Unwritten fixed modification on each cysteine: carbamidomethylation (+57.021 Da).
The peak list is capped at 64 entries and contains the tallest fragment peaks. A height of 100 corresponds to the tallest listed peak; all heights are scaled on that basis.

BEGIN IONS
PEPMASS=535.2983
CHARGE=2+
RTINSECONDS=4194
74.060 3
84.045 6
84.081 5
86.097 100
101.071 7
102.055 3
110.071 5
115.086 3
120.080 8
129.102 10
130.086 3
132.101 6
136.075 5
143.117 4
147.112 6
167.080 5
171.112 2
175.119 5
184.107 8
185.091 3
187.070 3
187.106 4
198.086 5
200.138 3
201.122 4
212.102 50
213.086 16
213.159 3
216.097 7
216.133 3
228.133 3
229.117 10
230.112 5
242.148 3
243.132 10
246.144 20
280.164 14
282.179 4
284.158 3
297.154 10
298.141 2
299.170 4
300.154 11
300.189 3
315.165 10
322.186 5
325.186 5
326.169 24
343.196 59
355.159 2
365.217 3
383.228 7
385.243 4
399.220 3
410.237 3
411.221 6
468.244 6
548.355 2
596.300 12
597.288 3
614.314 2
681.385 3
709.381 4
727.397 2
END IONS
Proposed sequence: QSVLEGIPNL, 99%
Elemental formula: C47H80N12O16
Mass error: +0.5 ppm
Share of listed intensity explained: 74%
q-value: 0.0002
Protein's organism: Phaeodactylum tricornutum
Measured neutral mass: 1068.582 Da
Order not shown by the fragments: Q1-S2, L4-G6
Matched peaks: imm E-H2O 84.045; imm L/I 86.097; a1 101.071; imm E 102.055; y1 132.101; int(GI-CO) 143.117; int(GI) 171.112; int(PN-CO) 184.107; int(EG) 187.070; int(SV) 187.106; b2-H2O 198.086; int(PN) 212.102; int(VL) 213.159; b2 216.097; y2-H2O 228.133; y2-NH3 229.117; int(LE) 243.132; y2 246.144; int(SVL-H2O) 282.179; b3-H2O 297.154; b3-NH3 298.141; int(LEG) 300.154; int(SVL) 300.189; b3 315.165; y3-H2O 325.186; y3-NH3 326.169; y3 343.196; int(VLEG) 399.220; b4-H2O 410.237; b4-NH3 411.221; b6-H2O 596.300; b6-NH3 597.288; b6 614.314; b7-H2O 709.381; b7 727.397

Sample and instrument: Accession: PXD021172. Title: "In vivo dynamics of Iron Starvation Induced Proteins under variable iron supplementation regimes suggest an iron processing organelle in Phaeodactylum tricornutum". The sample was taken from Phaeodactylum tricornutum. Sample conditions: material: cells. Protease: trypsin. Acquisition was done on Q Exactive Plus.